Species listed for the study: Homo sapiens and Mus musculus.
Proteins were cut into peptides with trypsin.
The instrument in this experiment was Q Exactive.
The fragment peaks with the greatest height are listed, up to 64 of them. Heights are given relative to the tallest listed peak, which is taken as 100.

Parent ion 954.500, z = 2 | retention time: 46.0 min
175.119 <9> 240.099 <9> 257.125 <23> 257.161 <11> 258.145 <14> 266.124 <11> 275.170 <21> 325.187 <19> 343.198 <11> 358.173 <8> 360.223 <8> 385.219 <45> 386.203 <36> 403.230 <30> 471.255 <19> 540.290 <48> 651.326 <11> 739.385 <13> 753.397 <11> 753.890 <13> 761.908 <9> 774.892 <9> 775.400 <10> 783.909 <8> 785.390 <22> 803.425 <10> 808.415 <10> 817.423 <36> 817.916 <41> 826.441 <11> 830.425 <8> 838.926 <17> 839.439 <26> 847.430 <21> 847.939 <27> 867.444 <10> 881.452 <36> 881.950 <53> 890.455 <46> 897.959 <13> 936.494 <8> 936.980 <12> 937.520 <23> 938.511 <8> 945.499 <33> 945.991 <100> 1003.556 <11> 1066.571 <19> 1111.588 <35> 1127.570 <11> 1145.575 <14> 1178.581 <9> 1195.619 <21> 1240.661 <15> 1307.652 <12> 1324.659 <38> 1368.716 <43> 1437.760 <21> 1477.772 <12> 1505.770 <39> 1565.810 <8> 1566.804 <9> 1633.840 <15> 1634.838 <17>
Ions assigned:
y2 +QK: 275.170
y3 +Q: 403.230
y4 +H: 540.290
y7 +RIQ: 937.520
y8 +E: 1066.571
y9 +E: 1195.619
y10 +E: 1324.659
y11 +L: 1437.760
y12 +Q: 1565.810
y13++ +Q: 847.430
y14++ +T: 897.959
b3 +LTQ: 343.198
b4 +Q: 471.255
b9: 1127.570
b10 +I: 1240.661
b11 +Q: 1368.716
b12 +H: 1505.770
b12++: 753.397
b13 +Q: 1633.840
b13++: 817.423
b14++ +Q: 881.452
y2-H2O: 257.161
y2-NH3: 258.145
y3-H2O: 385.219
y3-NH3: 386.203
y5-NH3: 651.326
y9-NH3: 1178.581
y10-NH3: 1307.652
y12-NH3++: 774.892
y13-NH3++: 838.926
b3-H2O: 325.187
b13-H2O++: 808.415
a12: 1477.772
prec-H2O++: 945.499
prec-NH3++: 945.991
int. QQ: 257.125
int. QH: 266.124
int. TQQ: 358.173
y12-NH3++ 13C: 775.400
y13++ 13C: 847.939
b14++ 13C: 881.950
y12 13C: 1566.804
b13 13C: 1634.838
Peptide: LTQQLEEERIQHQQK
ID confidence: 99%
Modifications: none
Chemical formula: C80H134N26O28
Matched intensity: 75%
Bond coverage: 14 of 14
Observed mass: 1906.985 Da